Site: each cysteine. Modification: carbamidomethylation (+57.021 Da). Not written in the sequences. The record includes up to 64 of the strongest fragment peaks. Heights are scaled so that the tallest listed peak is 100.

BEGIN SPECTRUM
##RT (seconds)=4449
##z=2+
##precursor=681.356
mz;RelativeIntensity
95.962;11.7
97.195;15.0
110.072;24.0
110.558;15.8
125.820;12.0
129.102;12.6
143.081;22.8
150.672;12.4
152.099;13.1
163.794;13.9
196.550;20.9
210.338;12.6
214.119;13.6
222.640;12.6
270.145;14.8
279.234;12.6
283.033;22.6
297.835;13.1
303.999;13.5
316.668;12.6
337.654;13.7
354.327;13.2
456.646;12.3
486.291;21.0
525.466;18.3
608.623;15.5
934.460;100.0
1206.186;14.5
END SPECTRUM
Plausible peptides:
1) AAATLPYAEGLER, 0.90
Modified residues: none
Matched intensity: 27%
Bonds covered: 3 of 12
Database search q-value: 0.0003
Protein: Peroxisomal bifunctional enzyme (EHHADH, A0A671Z256)
Species: Sparus aurata
Residues the ladder does not order: T4-L5, P6-R13
Marked peaks: b2 at 143.081, b3 at 214.119, y8 at 934.460

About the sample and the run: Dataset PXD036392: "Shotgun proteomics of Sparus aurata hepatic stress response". This one is from Sparus aurata. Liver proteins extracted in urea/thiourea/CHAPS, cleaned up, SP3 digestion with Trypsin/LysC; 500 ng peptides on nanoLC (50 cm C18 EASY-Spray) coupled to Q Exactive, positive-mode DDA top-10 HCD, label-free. Cleaved with trypsin. Data were collected on Q Exactive.